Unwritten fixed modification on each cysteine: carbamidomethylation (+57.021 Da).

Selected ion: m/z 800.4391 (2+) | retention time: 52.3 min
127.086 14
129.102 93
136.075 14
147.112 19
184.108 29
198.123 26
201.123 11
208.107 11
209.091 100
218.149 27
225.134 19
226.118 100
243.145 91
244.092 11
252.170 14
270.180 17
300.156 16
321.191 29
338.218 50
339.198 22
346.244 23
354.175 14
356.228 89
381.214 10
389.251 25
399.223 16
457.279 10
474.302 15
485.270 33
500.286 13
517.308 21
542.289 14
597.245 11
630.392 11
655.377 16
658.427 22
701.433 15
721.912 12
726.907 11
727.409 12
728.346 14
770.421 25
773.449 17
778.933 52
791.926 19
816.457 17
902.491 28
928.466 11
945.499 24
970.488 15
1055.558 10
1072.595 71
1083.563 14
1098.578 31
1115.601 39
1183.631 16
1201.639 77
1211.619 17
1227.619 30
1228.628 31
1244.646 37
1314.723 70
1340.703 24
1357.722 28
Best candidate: NKLEGLEDALQK[+43.0058]AK
P(correct): 90%
PTMs: carbamylation on K12
Precursor error: +0.5 ppm
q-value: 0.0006
Neutral mass: 1598.864 Da
Residues whose order the peaks leave open: N1-K2
What each peak is: 226.118 b2-NH3, 129.102 y1-H2O, 243.145 b2, 356.228 b3, 338.218 b3-H2O, 1115.601 y10, 1244.646 y11, 485.270 b4, 1228.628 y11-NH3 13C, 1098.578 y10-NH3, 1227.619 y11-NH3, 1357.722 y12, 218.149 y2, 389.251 y3, 945.499 y8, 1340.703 y12-NH3, 339.198 b3-NH3, 517.308 y4, 147.112 y1, 791.926 p-NH3 2+, 225.134 b2-H2O, 816.457 y7, 1211.619 b11, 1183.631 a11, 300.156 internal LEG, 655.377 b6, 970.488 b9, 701.433 y6, 542.289 b5, 1083.563 b10, 500.286 y4-NH3, 201.123 y2-NH3, 630.392 y5, 928.466 y8-NH3, 457.279 a4

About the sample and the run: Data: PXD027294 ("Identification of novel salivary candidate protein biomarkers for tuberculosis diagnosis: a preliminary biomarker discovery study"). Organism(s): Homo sapiens. Conditions of this sample: material: saliva. The proteins had been digested by trypsin. The peptide ions were fragmented by HCD; the mass spectrometer was Q Exactive.